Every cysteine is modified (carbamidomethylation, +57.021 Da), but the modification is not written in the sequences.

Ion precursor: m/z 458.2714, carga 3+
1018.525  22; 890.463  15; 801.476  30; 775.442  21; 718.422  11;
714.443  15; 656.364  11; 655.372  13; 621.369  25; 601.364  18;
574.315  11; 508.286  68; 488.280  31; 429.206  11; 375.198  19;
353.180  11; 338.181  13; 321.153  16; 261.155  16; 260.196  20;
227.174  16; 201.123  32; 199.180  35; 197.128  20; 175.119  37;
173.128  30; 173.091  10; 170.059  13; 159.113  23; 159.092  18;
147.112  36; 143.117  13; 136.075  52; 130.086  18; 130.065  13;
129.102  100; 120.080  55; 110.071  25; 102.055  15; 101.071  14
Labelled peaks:
101.071 imm. Q
136.075 imm. Y
175.119 y1
199.180 a2
227.174 b2
321.153 y2-NH3
338.181 y2
429.206 KQDG internal
508.286 y4
621.369 y5
655.372 b6
718.422 y6
775.442 y7
890.463 y8
1018.525 y9
Rank 1: IIKQDGPLGLYR, very strong
Modifications: none | Calculated mass: 1371.7874 Da | Intensity explained: 38% | Bonds covered: 9 of 11 | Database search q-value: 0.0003 | Residues the ladder does not order: G9-L10

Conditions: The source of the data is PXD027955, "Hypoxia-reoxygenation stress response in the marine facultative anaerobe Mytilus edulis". Source species: Mytilus edulis. Recorded for this sample: material: digestive gland mitochondria; extract: phosphoprotein enrichment; treatment: hypoxia-reoxygenation (10 min anoxia, 15 min reoxygenation). The digest was prepared with trypsin. Instrument of acquisition: Q Exactive.